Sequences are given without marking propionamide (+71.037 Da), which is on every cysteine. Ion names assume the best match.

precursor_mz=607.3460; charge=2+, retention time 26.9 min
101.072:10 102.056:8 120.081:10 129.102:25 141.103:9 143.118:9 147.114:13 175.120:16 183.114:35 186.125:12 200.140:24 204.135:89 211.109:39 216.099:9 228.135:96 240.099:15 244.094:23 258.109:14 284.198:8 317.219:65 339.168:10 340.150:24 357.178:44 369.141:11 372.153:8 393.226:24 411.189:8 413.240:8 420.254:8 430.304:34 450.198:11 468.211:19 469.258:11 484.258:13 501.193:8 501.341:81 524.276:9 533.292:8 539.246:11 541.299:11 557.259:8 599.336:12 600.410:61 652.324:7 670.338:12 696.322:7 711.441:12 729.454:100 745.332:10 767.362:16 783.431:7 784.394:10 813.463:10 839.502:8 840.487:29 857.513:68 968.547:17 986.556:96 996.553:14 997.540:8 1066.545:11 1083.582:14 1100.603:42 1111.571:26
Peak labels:
ion	m/z
y1 +K	147.114
y2 +G	204.135
y3 +L	317.219
y4 +L	430.304
y5 +A	501.341
y6 +V	600.410
y7 +E	729.454
y8 +Q	857.513
y9 +E	986.556
y10 +N	1100.603
b2 +LN	228.135
b3 +E	357.178
b7	784.394
y1-H2O	129.102
y2-H2O	186.125
y7-H2O	711.441
y8-H2O	839.502
y8-NH3	840.487
y8-H2O^2+	420.254
y9-H2O	968.547
y10-NH3	1083.582
b2-NH3	211.109
b3-H2O	339.168
b3-NH3	340.150
b4-NH3	468.211
b6-NH3	696.322
b7-NH3	767.362
a2	200.140
int(NE-CO)	216.099
int(EQ-H2O)	240.099
int(NE)	244.094
int(EQ)	258.109
int(VAL)	284.198
int(NEQ)	372.153
int(EVAL)	413.240
int(NEQE)	501.193
immonium Q	101.072
immonium E	102.056
Rank 1: LNEQEVALLGK
Confidence: 99%
Mods: none; Chemical formula: C53H92N14O18; Intensity explained: 79%; From protein: Uncharacterized protein (SAMN02745219_00943, A0A1M6DJU8); Stretches of unproven order: none

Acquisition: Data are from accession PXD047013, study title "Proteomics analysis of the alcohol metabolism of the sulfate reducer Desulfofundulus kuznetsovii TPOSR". Sample origin: Desulfofundulus sp. TPOSR. enzyme=trypsin. Instrument = Orbitrap Exploris 480; fragmentation = HCD.